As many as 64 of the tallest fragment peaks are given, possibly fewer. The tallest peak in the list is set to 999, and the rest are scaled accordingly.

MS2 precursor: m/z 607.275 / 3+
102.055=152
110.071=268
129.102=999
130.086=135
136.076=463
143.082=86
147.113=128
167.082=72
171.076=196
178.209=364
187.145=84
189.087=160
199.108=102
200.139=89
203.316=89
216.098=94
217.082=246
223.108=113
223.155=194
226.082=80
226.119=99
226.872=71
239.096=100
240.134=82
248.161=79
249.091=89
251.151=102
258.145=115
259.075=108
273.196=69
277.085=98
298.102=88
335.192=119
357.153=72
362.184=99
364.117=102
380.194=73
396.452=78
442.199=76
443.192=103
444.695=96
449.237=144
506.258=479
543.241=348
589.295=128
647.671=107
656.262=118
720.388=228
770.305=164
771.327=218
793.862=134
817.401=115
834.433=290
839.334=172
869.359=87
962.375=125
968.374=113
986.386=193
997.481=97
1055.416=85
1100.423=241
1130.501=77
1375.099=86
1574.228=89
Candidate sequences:
- N(deam)TSNHTNSENLTGNSTK	likely
- NTSN(deam)HTNSENLTGNSTK	long shot
Too few site-determining ions to place the modification firmly.
Neutral mass: 1818.803 Da
Peak labels under the best match: 147.113 is y1, 248.161 is y2, 335.192 is y3, 449.237 is y4, 506.258 is y5, 720.388 is y7, 834.433 is y8, 217.082 is b2, 656.262 is b6, 770.305 is b7, 986.386 is b9, 1100.423 is b10, 129.102 is y1-H2O, 130.086 is y1-NH3, 589.295 is y6-H2O, 817.401 is y8-NH3, 793.862 is y15-NH3++, 839.334 is b8-H2O, 968.374 is b9-H2O, 189.087 is a2, 102.055 is immonium E, 110.071 is immonium H

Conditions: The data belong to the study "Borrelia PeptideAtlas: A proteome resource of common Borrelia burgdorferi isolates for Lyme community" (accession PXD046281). Derived from Borreliella burgdorferi. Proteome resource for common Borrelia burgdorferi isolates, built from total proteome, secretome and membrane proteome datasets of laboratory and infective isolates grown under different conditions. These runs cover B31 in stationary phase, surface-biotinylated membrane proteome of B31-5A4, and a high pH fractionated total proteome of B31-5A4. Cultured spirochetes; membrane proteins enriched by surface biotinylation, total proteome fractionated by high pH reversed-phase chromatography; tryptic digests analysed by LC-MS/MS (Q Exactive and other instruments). The sample: run type: fraction series; strain: B31-5A4; extract: total proteome, high pH reversed-phase fractionation; fraction: fraction 7.